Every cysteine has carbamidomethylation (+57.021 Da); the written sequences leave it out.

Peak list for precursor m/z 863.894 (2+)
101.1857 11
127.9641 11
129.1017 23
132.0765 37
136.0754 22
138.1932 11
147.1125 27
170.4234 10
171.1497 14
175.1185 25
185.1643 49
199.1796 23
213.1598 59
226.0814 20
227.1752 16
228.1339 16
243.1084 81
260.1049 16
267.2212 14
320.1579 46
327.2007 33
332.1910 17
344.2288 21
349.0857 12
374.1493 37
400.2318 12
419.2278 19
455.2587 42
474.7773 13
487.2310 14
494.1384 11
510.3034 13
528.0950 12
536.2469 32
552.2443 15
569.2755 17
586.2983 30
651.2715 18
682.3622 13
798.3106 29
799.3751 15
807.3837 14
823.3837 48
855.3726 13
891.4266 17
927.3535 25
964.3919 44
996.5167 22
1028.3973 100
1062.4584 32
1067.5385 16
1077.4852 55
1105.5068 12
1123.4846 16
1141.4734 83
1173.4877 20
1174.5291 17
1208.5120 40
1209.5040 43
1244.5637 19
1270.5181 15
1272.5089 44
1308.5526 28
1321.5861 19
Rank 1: VLNQMLTEM(+15.99)DGM(+15.99)NAK
Conf.: low
Competing matches: VLNQMITEM(+15.99)DGM(+15.99)NAK (low)
These differ only by I and L, which have the same mass.
Peaks accounted for (first sequence): 129.1017: y1-H2O, 147.1125: y1, 185.1643: a2, 213.1598: b2, 327.2007: b3, 332.1910: y3, 374.1493: int. NQM, 455.2587: b4, 487.2310: int. LNQM, 536.2469: y5, 569.2755: b5-NH3, 586.2983: b5, 651.2715: y6, 682.3622: b6-NH3, 798.3106: y7, 855.3726: precursor-NH3++, 927.3535: y8, 1028.3973: y9, 1077.4852: y10-CH4SO, 1123.4846: y10-H2O, 1141.4734: y10, 1272.5089: y11

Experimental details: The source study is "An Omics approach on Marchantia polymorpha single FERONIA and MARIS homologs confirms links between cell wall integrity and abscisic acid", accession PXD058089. Organism: Marchantia polymorpha. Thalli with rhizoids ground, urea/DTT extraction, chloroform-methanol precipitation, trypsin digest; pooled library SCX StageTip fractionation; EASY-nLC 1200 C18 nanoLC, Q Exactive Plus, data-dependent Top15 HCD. Sample conditions: run type: fraction series; material: thallus with rhizoids; pooled conditions: Tak-1, Tak-2, Mpfer-1, Mpmri-1; extract: strong cation exchange fractionation; fraction: SCX fraction 5. The protease used was trypsin. MS2 spectra: HCD, acquired on Q Exactive Plus.